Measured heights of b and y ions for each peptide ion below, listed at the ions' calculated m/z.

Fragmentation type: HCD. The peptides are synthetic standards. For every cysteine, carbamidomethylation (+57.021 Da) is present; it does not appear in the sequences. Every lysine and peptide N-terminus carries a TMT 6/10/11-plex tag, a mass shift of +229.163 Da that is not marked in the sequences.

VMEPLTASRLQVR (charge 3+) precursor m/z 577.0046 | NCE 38
ion at 175.119, 45 "y1"
ion at 274.187, 4 "y2"
ion at 329.239, 18 "b1"
ion at 336.219, 1 "y5²⁺"
ion at 379.735, 2 "y6²⁺"
ion at 402.246, 4 "y3"
ion at 415.254, 3 "y7²⁺"
ion at 460.279, 20 "b2"
ion at 465.778, 3 "y8²⁺"
ion at 515.330, 12 "y4"
ion at 570.846, 67 "y10²⁺"
ion at 589.322, 100 "b3"
ion at 607.842, 6 "b9²⁺"
ion at 635.367, 7 "y11²⁺"
ion at 664.384, 3 "b10²⁺"
ion at 686.374, 6 "b4"
ion at 700.888, 24 "y12²⁺"
ion at 728.413, 16 "b11²⁺"
ion at 777.947, 13 "b12²⁺"
ion at 799.459, 12 "b5"
ion at 900.506, 3 "b6"
ion at 930.548, 1 "y8"

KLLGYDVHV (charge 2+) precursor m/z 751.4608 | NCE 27
ion at 255.145, 45 "y2"
ion at 354.214, 23 "y3"
ion at 469.241, 4 "y4"
ion at 574.858, 42 "b6²⁺"
ion at 587.428, 3 "b1"
ion at 624.392, 38 "b7²⁺"
ion at 689.325, 4 "y6"
ion at 692.921, 100 "b8²⁺"
ion at 700.512, 5 "b2"
ion at 813.596, 7 "b3"
ion at 870.618, 3 "b4"
ion at 1033.681, 3 "b5"
ion at 1148.708, 34 "b6"
ion at 1247.776, 28 "b7"

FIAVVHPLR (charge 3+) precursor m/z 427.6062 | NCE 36
ion at 175.119, 39 "y1"
ion at 193.132, 3 "y3²⁺"
ion at 261.661, 9 "y4²⁺"
ion at 288.203, 6 "y2"
ion at 377.239, 24 "b1"
ion at 385.256, 88 "y3"
ion at 490.323, 37 "b2"
ion at 522.315, 24 "y4"
ion at 561.360, 100 "b3"
ion at 621.383, 13 "y5"
ion at 660.428, 57 "b4"
ion at 720.452, 3 "y6"
ion at 759.497, 13 "b5"
ion at 791.489, 2 "y7"

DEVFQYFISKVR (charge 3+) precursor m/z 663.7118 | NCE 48
ion at 175.119, 40 "y1"
ion at 274.187, 6 "y2"
ion at 316.226, 1 "y3²⁺"
ion at 345.197, 46 "b1"
ion at 359.742, 2 "y4²⁺"
ion at 416.284, 3 "y5²⁺"
ion at 474.240, 100 "b2"
ion at 489.819, 2 "y6²⁺"
ion at 573.308, 86 "b3"
ion at 631.445, 3 "y3"
ion at 635.379, 2 "y8²⁺"
ion at 708.914, 1 "y9²⁺"
ion at 718.477, 11 "y4"
ion at 720.377, 34 "b4"
ion at 831.561, 8 "y5"
ion at 848.435, 27 "b5"
ion at 978.630, 9 "y6"
ion at 1011.498, 5 "b6"
ion at 1141.693, 6 "y7"
ion at 1158.567, 3 "b7"
ion at 1269.752, 3 "y8"
ion at 1416.820, 3 "y9"

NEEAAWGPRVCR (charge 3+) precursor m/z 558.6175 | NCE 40
ion at 175.119, 56 "y1"
ion at 335.150, 11 "y2"
ion at 344.213, 19 "b1"
ion at 372.700, 10 "y6²⁺"
ion at 434.218, 20 "y3"
ion at 465.740, 9 "y7²⁺"
ion at 473.256, 41 "b2"
ion at 501.259, 5 "y8²⁺"
ion at 536.777, 34 "y9²⁺"
ion at 601.298, 21 "y10²⁺"
ion at 602.298, 88 "b3"
ion at 620.817, 11 "b9²⁺"
ion at 665.820, 10 "y11²⁺"
ion at 670.351, 35 "b10²⁺"
ion at 673.335, 100 "b4"
ion at 687.372, 2 "y5"
ion at 744.373, 90 "b5"
ion at 750.367, 16 "b11²⁺"
ion at 930.452, 10 "b6"
ion at 987.473, 7 "b7"

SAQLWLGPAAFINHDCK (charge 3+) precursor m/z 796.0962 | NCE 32
ion at 317.202, 12 "b1"
ion at 376.276, 26 "y1"
ion at 388.239, 13 "b2"
ion at 394.700, 72 "y4²⁺"
ion at 451.721, 60 "y5²⁺"
ion at 508.263, 32 "y6²⁺"
ion at 516.298, 44 "b3"
ion at 536.306, 83 "y2"
ion at 581.797, 29 "y7²⁺"
ion at 617.316, 23 "y8²⁺"
ion at 629.382, 100 "b4"
ion at 651.333, 89 "y3"
ion at 701.361, 46 "y10²⁺"
ion at 729.872, 55 "y11²⁺"
ion at 786.414, 20 "y12²⁺"
ion at 788.392, 64 "y4"
ion at 815.461, 93 "b5"
ion at 868.478, 6 "b14²⁺"
ion at 879.453, 12 "y13²⁺"
ion at 902.435, 91 "y5"
ion at 925.991, 14 "b15²⁺"
ion at 928.545, 89 "b6"
ion at 935.995, 5 "y14²⁺"
ion at 985.567, 78 "b7"
ion at 1015.519, 33 "y6"
ion at 1035.543, 2 "y16²⁺"
ion at 1153.657, 10 "b9"
ion at 1162.588, 20 "y7"
ion at 1224.694, 15 "b10"
ion at 1233.625, 9 "y8"
ion at 1304.662, 3 "y9"
ion at 1371.762, 11 "b11"
ion at 1401.715, 5 "y10"
ion at 1458.736, 9 "y11"
ion at 1484.846, 3 "b12"
ion at 1598.889, 3 "b13"

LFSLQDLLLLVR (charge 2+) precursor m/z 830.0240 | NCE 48
ion at 175.119, 100 "y1"
ion at 274.187, 16 "y2"
ion at 343.254, 95 "b1"
ion at 387.271, 12 "y3"
ion at 490.323, 42 "b2"
ion at 500.355, 12 "y4"
ion at 577.355, 63 "b3"
ion at 613.440, 7 "y5"
ion at 690.439, 30 "b4"
ion at 726.524, 39 "y6"
ion at 818.497, 13 "b5"
ion at 841.551, 4 "y7"
ion at 933.524, 91 "b6"
ion at 1046.608, 14 "b7"
ion at 1169.725, 4 "y10"

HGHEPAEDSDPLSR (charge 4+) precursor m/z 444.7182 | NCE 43
ion at 175.119, 41 "y1"
ion at 184.118, 2 "b1²⁺"
ion at 230.789, 1 "b4³⁺"
ion at 236.648, 38 "y4²⁺"
ion at 262.151, 49 "y2"
ion at 263.140, 12 "b5³⁺"
ion at 281.158, 45 "b3²⁺"
ion at 345.680, 78 "b4²⁺"
ion at 367.229, 28 "b1"
ion at 375.235, 68 "y3"
ion at 394.206, 85 "b5²⁺"
ion at 424.251, 30 "b2"
ion at 429.725, 23 "b6²⁺"
ion at 472.288, 100 "y4"
ion at 494.246, 5 "b7²⁺"
ion at 551.759, 5 "b8²⁺"
ion at 561.310, 33 "b3"
ion at 587.315, 2 "y5"
ion at 690.352, 33 "b4"

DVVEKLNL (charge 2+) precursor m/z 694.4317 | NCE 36
ion at 246.145, 3 "y2"
ion at 345.197, 97 "b1"
ion at 444.266, 68 "b2"
ion at 515.321, 75 "b5²⁺"
ion at 543.334, 51 "b3"
ion at 571.863, 55 "b6²⁺"
ion at 628.884, 100 "b7²⁺"
ion at 672.377, 68 "b4"
ion at 716.487, 38 "y4"
ion at 845.529, 48 "y5"
ion at 944.598, 45 "y6"
ion at 1029.635, 4 "b5"
ion at 1043.666, 41 "y7"
ion at 1142.719, 4 "b6"

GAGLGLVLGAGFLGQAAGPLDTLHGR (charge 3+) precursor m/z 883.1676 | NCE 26
ion at 646.839, 25 "y13²⁺"
ion at 797.508, 50 "b7"
ion at 908.495, 25 "y8"
ion at 965.516, 100 "y9"
ion at 1036.553, 75 "y10"
ion at 1038.651, 25 "b10"
ion at 1095.672, 25 "b11"
ion at 1107.591, 25 "y11"
ion at 1292.671, 50 "y13"

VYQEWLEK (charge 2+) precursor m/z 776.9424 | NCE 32
ion at 329.239, 100 "b1"
ion at 376.276, 78 "y1"
ion at 492.302, 43 "b2"
ion at 505.318, 49 "y2"
ion at 618.402, 45 "y3"
ion at 620.361, 30 "b3"
ion at 749.403, 62 "b4"
ion at 804.482, 59 "y4"
ion at 933.524, 28 "y5"
ion at 935.482, 29 "b5"
ion at 1048.567, 24 "b6"
ion at 1061.583, 24 "y6"
ion at 1177.609, 30 "b7"
ion at 1224.646, 66 "y7"

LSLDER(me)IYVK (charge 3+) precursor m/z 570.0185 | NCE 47
ion at 343.254, 56 "b1"
ion at 376.276, 100 "y1"
ion at 430.286, 59 "b2"
ion at 461.308, 12 "y5²⁺"
ion at 475.344, 59 "y2"
ion at 479.282, 4 "b6²⁺"
ion at 525.829, 44 "y6²⁺"
ion at 535.824, 2 "b7²⁺"
ion at 543.370, 23 "b3"
ion at 638.407, 53 "y3"
ion at 658.397, 88 "b4"
ion at 683.401, 5 "y9²⁺"
ion at 751.492, 19 "y4"
ion at 787.440, 16 "b5"

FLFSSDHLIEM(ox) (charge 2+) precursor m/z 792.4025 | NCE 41
ion at 166.053, 6 "y1"
ion at 377.239, 10 "b1"
ion at 490.323, 13 "b2"
ion at 532.274, 14 "b7²⁺"
ion at 637.391, 12 "b3"
ion at 724.423, 6 "b4"
ion at 811.455, 6 "b5"
ion at 926.482, 100 "b6"
ion at 1063.541, 4 "b7"

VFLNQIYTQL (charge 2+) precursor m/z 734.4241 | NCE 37
ion at 132.102, 3 "y1"
ion at 260.160, 8 "y2"
ion at 329.239, 16 "b1"
ion at 361.208, 3 "y3"
ion at 476.307, 37 "b2"
ion at 589.391, 34 "b3"
ion at 703.434, 37 "b4"
ion at 831.493, 100 "b5"
ion at 944.577, 33 "b6"
ion at 1107.640, 7 "b7"
ion at 1208.688, 1 "b8"